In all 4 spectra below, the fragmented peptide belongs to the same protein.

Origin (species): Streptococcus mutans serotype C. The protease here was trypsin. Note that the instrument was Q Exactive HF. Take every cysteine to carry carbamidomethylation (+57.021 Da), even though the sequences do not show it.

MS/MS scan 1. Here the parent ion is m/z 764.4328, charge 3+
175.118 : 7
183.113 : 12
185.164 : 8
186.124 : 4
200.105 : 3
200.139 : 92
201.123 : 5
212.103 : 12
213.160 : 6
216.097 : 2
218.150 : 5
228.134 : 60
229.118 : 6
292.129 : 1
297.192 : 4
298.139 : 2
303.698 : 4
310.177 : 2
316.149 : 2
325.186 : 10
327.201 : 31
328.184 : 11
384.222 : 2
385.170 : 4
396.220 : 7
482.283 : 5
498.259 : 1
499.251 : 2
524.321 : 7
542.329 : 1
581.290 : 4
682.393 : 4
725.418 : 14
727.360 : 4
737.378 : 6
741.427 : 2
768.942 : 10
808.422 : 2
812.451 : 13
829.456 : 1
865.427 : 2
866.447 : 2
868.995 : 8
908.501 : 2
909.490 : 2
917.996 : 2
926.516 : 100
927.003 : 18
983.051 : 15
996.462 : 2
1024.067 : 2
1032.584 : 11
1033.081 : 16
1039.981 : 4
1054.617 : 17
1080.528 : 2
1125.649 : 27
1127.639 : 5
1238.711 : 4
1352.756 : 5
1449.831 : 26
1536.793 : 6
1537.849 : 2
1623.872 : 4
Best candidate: NIVIDLSSPNIAKPFSIGHLR [0.99]
Assignments: [(926.516, "y(8)"), (200.139, "a(2)"), (228.134, "b(2)"), (327.201, "b(3)"), (1125.649, "y(10)"), (1449.831, "y(13)"), (1054.617, "y(9)"), (1033.081, "y(19)++ isotope"), (983.051, "y(18)++"), (725.418, "y(13)++"), (812.451, "y(15)++"), (183.113, "internal-LS-H2O"), (212.103, "internal-PN"), (328.184, "internal-VID"), (1032.584, "y(19)++"), (768.942, "y(14)++"), (325.186, "internal-PNI"), (185.164, "internal-IV-CO"), (868.995, "y(16)++"), (524.321, "internal-PNIAK"), (396.220, "internal-PNIA"), (175.118, "y(1)"), (229.118, "internal-ID"), (213.160, "internal-IV"), (482.283, "y(4)"), (201.123, "internal-LS"), (1352.756, "y(12)"), (1623.872, "y(15)"), (682.393, "y(6)"), (297.192, "internal-AKP"), (908.501, "y(8)-H2O"), (310.177, "b(3)-NH3"), (909.490, "y(8)-NH3"), (298.139, "internal-DLS-H2O"), (316.149, "internal-DLS"), (1024.067, "y(19)-NH3++"), (917.996, "y(17)-NH3++"), (829.456, "y(7)")]

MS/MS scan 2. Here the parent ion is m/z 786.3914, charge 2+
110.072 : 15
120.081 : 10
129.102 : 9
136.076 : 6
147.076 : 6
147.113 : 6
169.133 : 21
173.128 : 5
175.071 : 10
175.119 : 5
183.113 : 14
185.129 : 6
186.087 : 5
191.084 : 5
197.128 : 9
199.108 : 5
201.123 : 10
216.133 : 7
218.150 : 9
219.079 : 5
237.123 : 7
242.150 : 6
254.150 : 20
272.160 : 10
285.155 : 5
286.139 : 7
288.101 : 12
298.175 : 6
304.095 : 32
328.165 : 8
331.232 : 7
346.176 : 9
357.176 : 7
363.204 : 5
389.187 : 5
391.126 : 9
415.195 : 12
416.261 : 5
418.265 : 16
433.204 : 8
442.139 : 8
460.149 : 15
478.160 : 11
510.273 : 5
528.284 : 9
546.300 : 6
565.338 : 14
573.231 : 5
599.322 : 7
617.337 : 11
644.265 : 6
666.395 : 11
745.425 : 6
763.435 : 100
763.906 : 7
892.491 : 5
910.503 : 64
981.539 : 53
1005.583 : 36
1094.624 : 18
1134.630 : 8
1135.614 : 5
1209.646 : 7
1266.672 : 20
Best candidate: SSMGDLAFPTFSLAK [0.99]
Assignments: [(763.435, "y(7)"), (910.503, "y(8)"), (981.539, "y(9)"), (304.095, "internal-MGD"), (1266.672, "y(12)"), (1094.624, "y(10)"), (418.265, "y(4)"), (460.149, "b(5)-H2O"), (565.338, "y(5)"), (288.101, "b(3)-H2O"), (478.160, "b(5)"), (175.071, "b(2)"), (120.081, "imm. F"), (201.123, "y(2)-NH3"), (129.102, "y(1)-H2O"), (218.150, "y(2)"), (391.126, "internal-SMGD"), (346.176, "internal-FPT"), (328.165, "internal-FPT-H2O"), (357.176, "internal-GDLA"), (1209.646, "y(11)"), (286.139, "internal-GDL"), (331.232, "y(3)"), (147.076, "a(2)"), (147.113, "y(1)"), (185.129, "internal-LA"), (745.425, "y(7)-H2O"), (644.265, "b(7)-H2O"), (219.079, "internal-SM"), (191.084, "internal-SM-CO"), (573.231, "b(6)-H2O"), (892.491, "y(8)-H2O"), (199.108, "internal-PT")]
Probable second peptide in the scan: LSALQGVPVTYVFTHDSIAVGEDGPTHEPIEHLAGLR [z=5] - y(1) 175.119, b(3) 272.160, y(4) 416.261, y(9) 1005.583, y(10) 1134.630

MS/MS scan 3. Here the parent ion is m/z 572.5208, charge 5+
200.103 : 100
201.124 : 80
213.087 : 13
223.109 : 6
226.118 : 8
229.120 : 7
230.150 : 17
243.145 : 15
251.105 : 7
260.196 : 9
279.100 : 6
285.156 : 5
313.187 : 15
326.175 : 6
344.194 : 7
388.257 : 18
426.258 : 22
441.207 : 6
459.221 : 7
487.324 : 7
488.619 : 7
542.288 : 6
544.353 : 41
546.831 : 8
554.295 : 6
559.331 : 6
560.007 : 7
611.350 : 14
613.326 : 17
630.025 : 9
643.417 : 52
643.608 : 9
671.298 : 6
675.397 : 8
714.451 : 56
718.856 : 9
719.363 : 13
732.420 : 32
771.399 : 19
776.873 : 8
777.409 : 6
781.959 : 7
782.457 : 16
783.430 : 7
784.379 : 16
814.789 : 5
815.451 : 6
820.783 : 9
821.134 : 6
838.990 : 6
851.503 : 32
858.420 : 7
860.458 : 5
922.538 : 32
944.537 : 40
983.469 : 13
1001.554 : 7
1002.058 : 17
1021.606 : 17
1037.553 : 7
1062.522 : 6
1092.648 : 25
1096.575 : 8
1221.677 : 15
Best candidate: SLAQIDTKNPDLVNKEAVAHAVGVGAIK [0.99]
Assignments: [(200.103, "internal-AQ"), (201.124, "b(2)"), (714.451, "y(8)"), (643.417, "y(7)"), (544.353, "y(6)"), (944.537, "y(19)++"), (732.420, "y(15)++"), (851.503, "y(9)"), (922.538, "y(10)"), (1092.648, "y(12)"), (426.258, "y(9)++"), (388.257, "y(4)"), (230.150, "internal-TK"), (613.326, "b(17)+++"), (1021.606, "y(11)"), (243.145, "internal-KN"), (1221.677, "y(13)"), (313.187, "internal-LAQ"), (611.350, "y(13)++"), (213.087, "internal-PD"), (630.025, "y(19)+++"), (260.196, "y(2)"), (546.831, "y(12)++"), (675.397, "y(14)++"), (488.619, "y(15)+++"), (459.221, "internal-DTKN"), (1001.554, "y(20)++"), (344.194, "internal-TKN"), (487.324, "y(5)"), (781.959, "y(16)++"), (229.120, "internal-ID"), (559.331, "y(17)+++"), (285.156, "internal-GVGA")]

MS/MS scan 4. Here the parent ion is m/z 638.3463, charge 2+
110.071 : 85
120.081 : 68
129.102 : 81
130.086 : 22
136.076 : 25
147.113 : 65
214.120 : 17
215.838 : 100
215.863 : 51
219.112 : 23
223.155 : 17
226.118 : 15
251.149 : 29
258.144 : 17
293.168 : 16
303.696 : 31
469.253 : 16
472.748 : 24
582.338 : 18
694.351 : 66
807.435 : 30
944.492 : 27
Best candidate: FAIHLAQSFNK [0.99]
Assignments: [(110.071, "imm. H"), (129.102, "y(1)-H2O"), (120.081, "imm. F"), (694.351, "y(6)"), (147.113, "y(1)"), (807.435, "y(7)"), (251.149, "internal-IH"), (944.492, "y(8)"), (472.748, "y(8)++"), (219.112, "b(2)"), (130.086, "y(1)-NH3"), (582.338, "b(5)"), (223.155, "internal-IH-CO"), (469.253, "b(4)")]

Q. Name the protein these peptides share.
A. Arginine--tRNA ligase (argS, Q8DRW2).

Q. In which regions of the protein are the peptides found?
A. SSMGDLAFPTFSLAK (33-47), NIVIDLSSPNIAKPFSIGHLR (113-133), SLAQIDTKNPDLVNKEAVAHAVGVGAIK (393-420), FAIHLAQSFNK (510-520).

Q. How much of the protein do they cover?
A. 75/563 residues (13%).